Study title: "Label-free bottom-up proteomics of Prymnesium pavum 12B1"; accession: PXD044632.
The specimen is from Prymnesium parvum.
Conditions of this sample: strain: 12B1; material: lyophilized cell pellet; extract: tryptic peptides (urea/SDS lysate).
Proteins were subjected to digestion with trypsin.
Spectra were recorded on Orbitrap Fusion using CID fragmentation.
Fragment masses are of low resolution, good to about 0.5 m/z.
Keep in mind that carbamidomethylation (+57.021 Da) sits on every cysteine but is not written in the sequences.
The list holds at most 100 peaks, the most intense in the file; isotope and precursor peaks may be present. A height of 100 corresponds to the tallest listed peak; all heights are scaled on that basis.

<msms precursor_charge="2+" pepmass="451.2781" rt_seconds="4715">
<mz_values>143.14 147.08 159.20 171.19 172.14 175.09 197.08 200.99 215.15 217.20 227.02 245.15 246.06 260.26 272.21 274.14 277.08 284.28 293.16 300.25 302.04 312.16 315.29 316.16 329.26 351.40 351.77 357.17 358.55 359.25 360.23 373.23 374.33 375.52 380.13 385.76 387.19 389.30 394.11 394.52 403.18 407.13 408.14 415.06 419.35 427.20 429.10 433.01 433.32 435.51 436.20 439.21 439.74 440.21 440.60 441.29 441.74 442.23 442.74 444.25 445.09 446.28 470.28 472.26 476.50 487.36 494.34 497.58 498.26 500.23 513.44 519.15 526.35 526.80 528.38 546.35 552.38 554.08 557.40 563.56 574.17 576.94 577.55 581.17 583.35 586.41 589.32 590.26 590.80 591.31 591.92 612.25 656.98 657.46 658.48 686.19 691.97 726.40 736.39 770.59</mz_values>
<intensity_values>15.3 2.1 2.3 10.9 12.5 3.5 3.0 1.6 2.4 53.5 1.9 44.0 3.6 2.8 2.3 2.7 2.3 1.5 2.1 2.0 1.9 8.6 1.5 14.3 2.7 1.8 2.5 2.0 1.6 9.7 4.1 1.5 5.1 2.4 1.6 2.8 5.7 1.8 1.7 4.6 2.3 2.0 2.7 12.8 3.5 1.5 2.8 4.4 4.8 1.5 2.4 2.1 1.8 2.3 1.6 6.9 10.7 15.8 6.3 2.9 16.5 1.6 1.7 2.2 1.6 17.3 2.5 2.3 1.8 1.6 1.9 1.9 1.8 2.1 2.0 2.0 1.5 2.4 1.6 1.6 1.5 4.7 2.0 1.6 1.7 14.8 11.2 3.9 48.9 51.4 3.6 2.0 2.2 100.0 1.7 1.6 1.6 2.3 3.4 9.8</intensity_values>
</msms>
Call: MLAVINLK [firm, 99%]
Mods: none | Cleavages seen: 7 of 7 | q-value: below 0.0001 | Taxon: Prymnesium parvum | Precursor neutral mass: 900.542 Da
Peak identities:
- 147.08: y1
- 217.20: a2
- 245.15: b2
- 260.26: y2
- 316.16: b3
- 374.33: y3
- 442.23: parent-H2O++
- 487.36: y4
- 528.38: b5
- 586.41: y5
- 657.46: y6
- 658.48: y6 M+1
- 770.59: y7